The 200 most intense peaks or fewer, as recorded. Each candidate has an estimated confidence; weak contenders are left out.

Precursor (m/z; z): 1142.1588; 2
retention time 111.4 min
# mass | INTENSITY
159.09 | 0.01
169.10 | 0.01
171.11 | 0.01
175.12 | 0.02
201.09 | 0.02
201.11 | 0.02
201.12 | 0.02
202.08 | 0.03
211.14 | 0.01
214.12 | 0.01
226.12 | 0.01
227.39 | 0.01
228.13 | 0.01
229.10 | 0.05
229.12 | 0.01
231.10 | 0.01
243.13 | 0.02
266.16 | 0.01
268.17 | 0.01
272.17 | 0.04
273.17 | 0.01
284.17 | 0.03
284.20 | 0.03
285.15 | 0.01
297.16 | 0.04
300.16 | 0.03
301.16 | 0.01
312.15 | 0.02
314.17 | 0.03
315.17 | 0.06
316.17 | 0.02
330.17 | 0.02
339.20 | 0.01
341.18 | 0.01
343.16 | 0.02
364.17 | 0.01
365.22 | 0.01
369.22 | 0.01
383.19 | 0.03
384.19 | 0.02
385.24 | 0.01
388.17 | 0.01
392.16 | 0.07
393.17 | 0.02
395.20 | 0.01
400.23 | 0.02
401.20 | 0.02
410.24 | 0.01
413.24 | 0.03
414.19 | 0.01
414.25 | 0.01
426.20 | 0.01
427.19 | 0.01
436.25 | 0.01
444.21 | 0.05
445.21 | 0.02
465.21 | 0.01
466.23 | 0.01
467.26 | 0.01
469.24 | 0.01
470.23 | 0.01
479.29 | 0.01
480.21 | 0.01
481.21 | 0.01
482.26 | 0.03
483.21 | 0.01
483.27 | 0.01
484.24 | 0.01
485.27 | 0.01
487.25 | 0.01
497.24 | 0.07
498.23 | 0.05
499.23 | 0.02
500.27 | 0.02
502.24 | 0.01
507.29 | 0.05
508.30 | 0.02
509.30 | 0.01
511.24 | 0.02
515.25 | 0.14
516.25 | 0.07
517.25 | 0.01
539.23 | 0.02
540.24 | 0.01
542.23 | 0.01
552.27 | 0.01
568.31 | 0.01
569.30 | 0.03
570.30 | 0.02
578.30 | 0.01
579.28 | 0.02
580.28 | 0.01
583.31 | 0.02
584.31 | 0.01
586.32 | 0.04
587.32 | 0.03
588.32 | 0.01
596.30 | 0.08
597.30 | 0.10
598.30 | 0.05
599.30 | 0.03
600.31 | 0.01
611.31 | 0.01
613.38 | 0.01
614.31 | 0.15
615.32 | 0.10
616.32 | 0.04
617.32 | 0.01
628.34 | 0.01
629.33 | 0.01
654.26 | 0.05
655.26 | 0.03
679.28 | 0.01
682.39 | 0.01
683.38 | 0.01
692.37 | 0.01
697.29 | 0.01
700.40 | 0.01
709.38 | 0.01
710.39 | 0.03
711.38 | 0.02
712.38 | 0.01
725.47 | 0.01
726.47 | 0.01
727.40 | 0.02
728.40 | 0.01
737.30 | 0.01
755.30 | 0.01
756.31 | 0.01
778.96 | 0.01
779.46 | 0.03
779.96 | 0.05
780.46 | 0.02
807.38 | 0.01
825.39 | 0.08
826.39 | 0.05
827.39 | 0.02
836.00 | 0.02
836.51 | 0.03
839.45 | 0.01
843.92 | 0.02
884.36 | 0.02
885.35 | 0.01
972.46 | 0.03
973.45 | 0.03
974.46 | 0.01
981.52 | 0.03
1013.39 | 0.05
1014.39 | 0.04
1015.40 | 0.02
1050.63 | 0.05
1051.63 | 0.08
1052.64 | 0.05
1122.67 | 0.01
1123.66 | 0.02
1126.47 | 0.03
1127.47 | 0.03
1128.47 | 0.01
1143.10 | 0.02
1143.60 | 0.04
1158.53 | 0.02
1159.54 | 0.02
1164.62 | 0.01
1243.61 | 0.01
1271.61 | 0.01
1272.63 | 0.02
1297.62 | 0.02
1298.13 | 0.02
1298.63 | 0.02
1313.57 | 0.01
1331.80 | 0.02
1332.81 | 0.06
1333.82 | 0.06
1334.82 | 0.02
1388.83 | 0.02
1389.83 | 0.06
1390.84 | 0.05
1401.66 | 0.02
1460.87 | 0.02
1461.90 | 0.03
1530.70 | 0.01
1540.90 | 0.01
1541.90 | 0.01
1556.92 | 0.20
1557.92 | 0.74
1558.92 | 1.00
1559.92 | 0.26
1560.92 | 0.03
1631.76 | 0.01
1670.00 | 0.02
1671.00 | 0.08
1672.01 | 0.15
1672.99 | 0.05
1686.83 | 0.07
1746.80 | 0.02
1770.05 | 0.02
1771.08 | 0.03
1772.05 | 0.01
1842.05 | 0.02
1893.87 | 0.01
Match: NSIEAVIPAGPLAPVEIVIQPR
Confidence: 0.99
Share of listed intensity explained: 24%; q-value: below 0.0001; Neutral mass: 2282.303 Da; Order not fixed by the main ion series: N1-S2, P8-A9, P11-A13, P14-E16, I17-I19
Fragment assignments: y1 at 175.12, b2 at 202.08, int(PAG) at 226.12, int(GPL) at 268.17, y2 at 272.17, y2 isotope at 273.17, int(AVI) at 284.20, b3-H2O at 297.16, int(EAV) at 300.16, int(EAV) isotope at 301.16, int(SIE-H2O) at 312.15, int(IEA) at 314.17, b3 at 315.17, b3 isotope at 316.17, int(SIE) at 330.17, int(IQP) at 339.20, y3 at 400.23, int(SIEA) at 401.20, b4-H2O at 426.20, int(PAGPL) at 436.25, b4 at 444.21, b4 isotope at 445.21, a5 at 487.25, b5-H2O at 497.24, int(PAGPLA) at 507.29, int(PAGPLA) isotope at 508.30, int(PAGPLA) 2nd isotope at 509.30, b5 at 515.25, b5 isotope at 516.25, a6 at 586.32, a6 isotope at 587.32, b6-H2O at 596.30, b6 at 614.31, b6 isotope at 615.32, b6 2nd isotope at 616.32, b6 3rd isotope at 617.32, b7-H2O at 709.38, y6 at 725.47, b7 at 727.40, b7 isotope at 728.40, y15 2+ at 778.96, y9 at 1050.63, y12 at 1331.80, y13 at 1388.83, y15 at 1556.92, y16 at 1670.00

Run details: Material from Myxococcus xanthus DK 1622 was analysed. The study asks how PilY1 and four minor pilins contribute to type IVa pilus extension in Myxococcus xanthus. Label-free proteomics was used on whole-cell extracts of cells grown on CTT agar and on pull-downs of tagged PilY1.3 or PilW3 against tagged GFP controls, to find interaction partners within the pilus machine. Conditions of this sample: strain: DK1622 derivative. Digested with trypsin. MS/MS acquired on Q Exactive.